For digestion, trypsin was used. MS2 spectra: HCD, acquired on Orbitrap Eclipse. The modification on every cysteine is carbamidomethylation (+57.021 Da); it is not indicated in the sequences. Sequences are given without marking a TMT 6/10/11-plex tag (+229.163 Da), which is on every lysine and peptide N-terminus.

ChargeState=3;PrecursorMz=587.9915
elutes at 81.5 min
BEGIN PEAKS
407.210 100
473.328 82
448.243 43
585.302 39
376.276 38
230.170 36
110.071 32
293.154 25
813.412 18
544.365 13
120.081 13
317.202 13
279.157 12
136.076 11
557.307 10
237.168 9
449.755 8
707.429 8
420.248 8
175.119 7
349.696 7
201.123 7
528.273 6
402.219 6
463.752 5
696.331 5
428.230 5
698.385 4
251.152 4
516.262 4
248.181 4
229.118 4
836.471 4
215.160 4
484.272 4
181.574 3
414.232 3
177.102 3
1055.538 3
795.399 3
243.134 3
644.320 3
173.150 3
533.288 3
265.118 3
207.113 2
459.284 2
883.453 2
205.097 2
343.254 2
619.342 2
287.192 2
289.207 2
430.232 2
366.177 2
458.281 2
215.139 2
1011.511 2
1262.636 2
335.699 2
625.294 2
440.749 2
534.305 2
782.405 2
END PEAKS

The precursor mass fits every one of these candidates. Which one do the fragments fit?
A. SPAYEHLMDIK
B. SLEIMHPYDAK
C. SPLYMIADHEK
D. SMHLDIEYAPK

Best fit: D

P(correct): 99%
Peaks accounted for: 376.276 y1, 473.328 y2, 237.168 y2^2, 544.365 y3, 707.429 y4, 836.471 y5, 317.202 b1, 448.243 b2, 585.302 b3, 293.154 b3^2, 698.385 b4, 349.696 b4^2, 813.412 b5, 407.210 b5^2, 463.752 b6^2, 1055.538 b7, 528.273 b7^2, 430.232 b2-H2O, 795.399 b5-H2O, 289.207 a1, 420.248 a2, 557.307 a3, 201.123 int LD-CO, 215.139 int IE-CO, 229.118 int LD, 243.134 int IE, 251.152 int HL, 366.177 int HLD, 110.071 imm. H, 136.076 imm. Y, 230.170 intact tag